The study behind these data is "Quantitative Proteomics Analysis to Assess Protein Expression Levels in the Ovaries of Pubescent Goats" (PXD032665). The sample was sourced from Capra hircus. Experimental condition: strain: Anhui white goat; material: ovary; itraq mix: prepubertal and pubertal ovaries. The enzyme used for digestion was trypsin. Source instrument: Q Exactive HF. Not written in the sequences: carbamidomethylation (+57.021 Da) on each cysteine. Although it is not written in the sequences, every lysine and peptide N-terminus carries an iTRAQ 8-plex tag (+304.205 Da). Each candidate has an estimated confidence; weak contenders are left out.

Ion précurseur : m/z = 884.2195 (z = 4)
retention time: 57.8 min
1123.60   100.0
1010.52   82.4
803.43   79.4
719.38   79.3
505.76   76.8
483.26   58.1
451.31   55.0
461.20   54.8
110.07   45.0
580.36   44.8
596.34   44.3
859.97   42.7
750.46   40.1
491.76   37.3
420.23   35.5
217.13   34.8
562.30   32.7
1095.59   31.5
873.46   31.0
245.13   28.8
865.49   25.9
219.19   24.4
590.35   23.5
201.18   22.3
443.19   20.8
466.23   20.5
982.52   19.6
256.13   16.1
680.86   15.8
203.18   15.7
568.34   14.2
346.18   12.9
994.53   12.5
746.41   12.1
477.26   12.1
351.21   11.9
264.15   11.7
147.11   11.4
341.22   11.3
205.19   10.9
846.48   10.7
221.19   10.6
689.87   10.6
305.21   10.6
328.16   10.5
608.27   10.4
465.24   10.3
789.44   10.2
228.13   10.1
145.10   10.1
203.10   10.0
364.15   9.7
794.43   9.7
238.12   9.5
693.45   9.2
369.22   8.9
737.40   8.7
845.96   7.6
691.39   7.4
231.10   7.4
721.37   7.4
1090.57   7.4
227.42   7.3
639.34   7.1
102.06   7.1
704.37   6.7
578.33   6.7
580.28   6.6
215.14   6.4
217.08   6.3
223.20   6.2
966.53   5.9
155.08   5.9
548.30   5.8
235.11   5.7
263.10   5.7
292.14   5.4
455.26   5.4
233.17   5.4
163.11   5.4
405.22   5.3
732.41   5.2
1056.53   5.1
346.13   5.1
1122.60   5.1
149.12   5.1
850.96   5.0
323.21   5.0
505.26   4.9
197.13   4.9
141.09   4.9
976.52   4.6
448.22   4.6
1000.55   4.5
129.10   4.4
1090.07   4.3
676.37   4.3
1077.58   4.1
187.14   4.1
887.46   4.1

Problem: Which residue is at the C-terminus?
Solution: Lysine, symbol K.

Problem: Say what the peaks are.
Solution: 451.31 y1+ +K; 580.36 y2+ +E; 693.45 y3+ +L; 750.46 y4+ +G; 865.49 y5+ +D; 994.53 y6+ +E; 1095.59 y7+ +T; 548.30 y7++; 420.23 b1+ +D; 477.26 b2+ +G; 590.35 b3+ +I; 719.38 b4+ +E; 873.46 b6+ +PG; 1010.52 b7+ +H; 505.76 b7++; 1123.60 b8+ +I; 562.30 b8++; 639.34 b10++ +PG; 689.87 b11++ +T; 746.41 b12++ +I; 803.43 b13++ +N; 859.97 b14++ +I; 1090.07 b18++; 976.52 y6-H2O+; 1077.58 y7-H2O+; 680.86 b11-H2O++; 737.40 b12-H2O++; 794.43 b13-H2O++; 850.96 b14-H2O++; 691.39 a4+; 982.52 a7+; 155.08 int(PG); 187.14 int(TI-CO); 197.13 int(TI-H2O); 203.10 int(TE-CO); 215.14 int(TI); 217.08 int(TD); 217.13 int(PF-CO); 228.13 int(IN); 231.10 int(TE); 235.11 int(DF-CO); 238.12 int(PGT-H2O); 245.13 int(PF); 256.13 int(PGT); 263.10 int(DF); 292.14 int(PGH); 328.16 int(PFT-H2O); 341.22 int(INI); 346.18 int(PFT); 364.15 int(FTD); 405.22 int(PGHI); 461.20 int(PFTD); 483.26 int(PGTIN); 596.34 int(PGTINI); 608.27 int(PFTDF); 102.06 immonium E; 110.07 immonium H; 1090.57 b18++ M+1

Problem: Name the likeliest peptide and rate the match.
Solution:
#1 DGIEPGHIPGTINIPFTDFLTEDGLEK | confident, 99%

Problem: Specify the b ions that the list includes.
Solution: b1, b2, b3, b4, b6, b7, b8, b10, b11, b12, b13, b14 and b18.